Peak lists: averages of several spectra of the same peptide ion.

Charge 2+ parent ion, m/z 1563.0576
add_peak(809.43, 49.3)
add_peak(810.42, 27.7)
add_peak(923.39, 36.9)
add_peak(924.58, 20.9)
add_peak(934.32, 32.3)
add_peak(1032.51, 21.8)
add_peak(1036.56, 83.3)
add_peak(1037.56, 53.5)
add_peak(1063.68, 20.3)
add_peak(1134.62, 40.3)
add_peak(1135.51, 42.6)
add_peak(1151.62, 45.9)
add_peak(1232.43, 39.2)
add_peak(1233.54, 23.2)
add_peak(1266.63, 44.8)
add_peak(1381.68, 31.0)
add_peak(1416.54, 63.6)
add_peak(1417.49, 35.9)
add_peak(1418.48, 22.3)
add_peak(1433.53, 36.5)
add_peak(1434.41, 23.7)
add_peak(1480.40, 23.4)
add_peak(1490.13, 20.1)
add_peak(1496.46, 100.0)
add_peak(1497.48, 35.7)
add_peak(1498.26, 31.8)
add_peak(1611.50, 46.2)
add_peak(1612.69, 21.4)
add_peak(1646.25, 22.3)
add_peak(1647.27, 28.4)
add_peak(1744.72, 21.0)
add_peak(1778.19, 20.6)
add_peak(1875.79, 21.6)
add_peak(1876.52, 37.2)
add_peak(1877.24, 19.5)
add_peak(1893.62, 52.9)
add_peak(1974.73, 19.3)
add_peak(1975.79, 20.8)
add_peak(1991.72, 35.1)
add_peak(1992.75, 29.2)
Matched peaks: y8 1032.51 | y10 +AE 1232.43 | y16 1974.73 | b6 809.43 | b7 +N 923.39 | b8 +I 1036.56 | b9 +D 1151.62 | b10 +D 1266.63 | b11 +D 1381.68 | b15 1893.62 | y8-H3PO4 934.32 | y12-H3PO4 1416.54 | y16-H3PO4 1876.52 | y17-H3PO4 1991.72 | b15-H2O 1875.79 | b6 M+1 810.42 | b7 M+1 924.58 | b8 M+1 1037.56 | y10 M+1 1233.54 | y12-H3PO4 M+1 1417.49 | y16 M+1 1975.79 | y17-H3PO4 M+1 1992.75
Candidate sequences:
1. [Dimethyl]-FLLDYENIDDDDDS[Phospho]DAESDDDEES[Phospho]K[Dimethyl], probability 60%
2. [Dimethyl]-FLLDYENIDDDDDS[Phospho]DAES[Phospho]DDDEESK[Dimethyl], probability 35%
3. [Dimethyl]-FLLDYENIDDDDDSDAES[Phospho]DDDEES[Phospho]K[Dimethyl], probability 5%

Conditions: Sample source (organism): Arabidopsis thaliana. The data were collected using CID fragmentation. Fragments were measured at unit resolution, so match them within 0.5 m/z.